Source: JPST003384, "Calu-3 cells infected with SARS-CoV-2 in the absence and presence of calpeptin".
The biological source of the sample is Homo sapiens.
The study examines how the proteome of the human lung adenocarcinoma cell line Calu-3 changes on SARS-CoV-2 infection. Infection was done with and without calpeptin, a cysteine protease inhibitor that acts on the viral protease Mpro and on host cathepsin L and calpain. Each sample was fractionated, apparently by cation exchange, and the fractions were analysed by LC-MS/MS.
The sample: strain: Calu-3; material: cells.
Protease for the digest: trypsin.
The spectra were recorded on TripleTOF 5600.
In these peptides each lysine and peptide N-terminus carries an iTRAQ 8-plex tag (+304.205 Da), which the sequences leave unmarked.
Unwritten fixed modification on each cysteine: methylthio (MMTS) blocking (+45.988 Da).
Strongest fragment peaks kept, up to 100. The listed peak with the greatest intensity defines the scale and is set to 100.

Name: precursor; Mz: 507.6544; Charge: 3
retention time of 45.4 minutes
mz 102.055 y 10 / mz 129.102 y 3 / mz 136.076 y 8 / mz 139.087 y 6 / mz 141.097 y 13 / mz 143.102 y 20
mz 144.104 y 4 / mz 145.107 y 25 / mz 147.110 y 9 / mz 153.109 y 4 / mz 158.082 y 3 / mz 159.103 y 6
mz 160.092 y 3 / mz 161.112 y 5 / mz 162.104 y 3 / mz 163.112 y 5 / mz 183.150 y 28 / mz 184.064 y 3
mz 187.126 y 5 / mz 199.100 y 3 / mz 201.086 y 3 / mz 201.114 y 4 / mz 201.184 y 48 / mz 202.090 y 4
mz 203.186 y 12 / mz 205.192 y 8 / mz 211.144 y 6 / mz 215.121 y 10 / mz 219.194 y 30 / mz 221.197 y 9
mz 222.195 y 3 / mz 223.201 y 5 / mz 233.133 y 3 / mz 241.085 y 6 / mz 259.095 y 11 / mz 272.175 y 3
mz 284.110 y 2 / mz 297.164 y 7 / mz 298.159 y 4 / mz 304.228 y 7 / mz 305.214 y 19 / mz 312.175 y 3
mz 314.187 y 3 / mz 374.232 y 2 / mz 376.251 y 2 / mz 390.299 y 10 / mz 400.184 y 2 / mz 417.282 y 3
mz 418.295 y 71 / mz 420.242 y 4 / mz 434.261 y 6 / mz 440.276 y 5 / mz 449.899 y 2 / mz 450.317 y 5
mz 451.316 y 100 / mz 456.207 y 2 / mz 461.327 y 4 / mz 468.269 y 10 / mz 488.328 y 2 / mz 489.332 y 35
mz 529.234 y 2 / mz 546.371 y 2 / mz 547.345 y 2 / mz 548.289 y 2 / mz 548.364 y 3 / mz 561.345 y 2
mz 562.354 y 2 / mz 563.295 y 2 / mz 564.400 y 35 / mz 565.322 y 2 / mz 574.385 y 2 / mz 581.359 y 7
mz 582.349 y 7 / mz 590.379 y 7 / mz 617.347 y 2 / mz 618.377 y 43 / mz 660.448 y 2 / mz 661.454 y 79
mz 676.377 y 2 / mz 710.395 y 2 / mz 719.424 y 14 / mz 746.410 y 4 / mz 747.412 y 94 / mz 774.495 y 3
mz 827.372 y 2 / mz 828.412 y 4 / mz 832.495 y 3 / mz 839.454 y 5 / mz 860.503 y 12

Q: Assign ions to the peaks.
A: {"102.055": "Imm-E", "183.150": "IP-CO internal", "201.086": "AE internal", "211.144": "IP internal", "305.214": "cleaved tag", "390.299": "a1", "418.295": "b1", "451.316": "y1", "489.332": "b2", "564.400": "y2", "590.379": "a3", "618.377": "b3", "661.454": "y3", "719.424": "a4", "747.412": "b4", "860.503": "b5"}

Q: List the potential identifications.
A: LAEEIPLK
Confidence: 0.99
Could also be: n/a

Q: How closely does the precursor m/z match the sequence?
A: From the calculated m/z, 507.6551, an error of -1.4 ppm follows.

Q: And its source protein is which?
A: Insulin-like growth factor 2 mRNA-binding protein 2 (IGF2BP2, Q9Y6M1), residues 271 to 278.

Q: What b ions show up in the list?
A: b1, b2, b3, b4 and b5.

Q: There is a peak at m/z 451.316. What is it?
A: m/z 451.316 is due to y1, that is, the last residue (K), charge 1+.